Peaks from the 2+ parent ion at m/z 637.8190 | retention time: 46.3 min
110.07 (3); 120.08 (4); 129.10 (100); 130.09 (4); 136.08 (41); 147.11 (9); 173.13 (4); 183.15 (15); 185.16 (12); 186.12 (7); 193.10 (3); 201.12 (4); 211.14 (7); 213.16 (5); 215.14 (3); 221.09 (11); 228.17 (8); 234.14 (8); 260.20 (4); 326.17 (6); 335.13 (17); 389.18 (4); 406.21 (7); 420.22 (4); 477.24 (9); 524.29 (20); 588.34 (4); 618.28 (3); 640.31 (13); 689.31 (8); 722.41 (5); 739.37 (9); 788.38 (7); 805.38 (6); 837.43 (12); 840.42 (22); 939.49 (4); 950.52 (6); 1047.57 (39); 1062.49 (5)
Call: YGNVTVYGWSK selected as M+1, 90%
Mods: none
Formula: C60H84N14O17
Theoretical neutral mass: 1272.6139 Da
Share of listed intensity explained: 55%
Cleavages seen: 9 of 10
Order taken from the database: Y1-G2
Interpreted peaks:
* 129.10 = y1-18
* 130.09 = y1-17
* 136.08 = imm(Y)
* 147.11 = y1
* 193.10 = a2
* 221.09 = b2
* 234.14 = y2
* 335.13 = b3
* 420.22 = y3
* 477.24 = y4
* 640.31 = y5
* 739.37 = y6
* 840.42 = y7
* 939.49 = y8

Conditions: Organism(s): Maribacter sp. MAR_2009_72. The sample: strain: MAR_2009_72 (DSM 29384); material: cells; medium: HaHa_100V with 0.3 g/L casamino acids; treatment: galactose; dose: 2 g/L; time: harvest at OD600 0.25. Proteins were proteolysed with trypsin. Precursors were fragmented using HCD; instrument: Q Exactive HF.